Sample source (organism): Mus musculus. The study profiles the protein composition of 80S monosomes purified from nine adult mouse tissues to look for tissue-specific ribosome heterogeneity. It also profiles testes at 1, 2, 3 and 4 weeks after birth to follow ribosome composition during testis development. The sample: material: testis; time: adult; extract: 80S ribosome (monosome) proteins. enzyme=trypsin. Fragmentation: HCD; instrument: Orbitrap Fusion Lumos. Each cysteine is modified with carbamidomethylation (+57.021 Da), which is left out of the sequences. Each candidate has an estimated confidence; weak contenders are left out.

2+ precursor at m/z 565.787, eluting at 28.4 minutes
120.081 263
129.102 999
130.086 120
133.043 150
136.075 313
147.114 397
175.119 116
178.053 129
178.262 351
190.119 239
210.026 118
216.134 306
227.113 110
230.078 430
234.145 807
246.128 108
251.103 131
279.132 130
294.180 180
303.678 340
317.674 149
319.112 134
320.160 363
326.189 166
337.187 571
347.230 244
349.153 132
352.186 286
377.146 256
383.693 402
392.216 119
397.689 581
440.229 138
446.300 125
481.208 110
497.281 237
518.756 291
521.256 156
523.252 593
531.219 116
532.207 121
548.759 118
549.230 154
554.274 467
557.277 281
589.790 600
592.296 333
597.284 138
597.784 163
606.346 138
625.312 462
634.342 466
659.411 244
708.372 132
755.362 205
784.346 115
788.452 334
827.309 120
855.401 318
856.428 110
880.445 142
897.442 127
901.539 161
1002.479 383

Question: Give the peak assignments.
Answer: immonium F = 120.081 | y1-H2O = 129.102 | y1-NH3 = 130.086 | immonium C(cam) = 133.043 | y1 = 147.114 | y2-H2O = 216.134 | y2 = 234.145 | y3 = 347.230 | int(NSF) = 349.153 | precursor-NH3++ = 557.277 | b6 = 784.346 | y7 = 855.401 | b7 = 897.442 | y8 = 1002.479

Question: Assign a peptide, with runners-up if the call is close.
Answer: KFCNSFLSK (prob. 99%)

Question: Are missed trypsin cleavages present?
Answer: 1, after K1.

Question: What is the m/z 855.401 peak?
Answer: The ion y7 gives the peak at m/z 855.401; it corresponds to the last 7 residues (CNSFLSK), charge 1+.

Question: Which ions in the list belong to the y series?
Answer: y1, y2, y3, y7 and y8.

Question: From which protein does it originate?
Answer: Protein disulfide-isomerase-like protein of the testis (Pdilt, Q9DAN1), residues 358 to 366.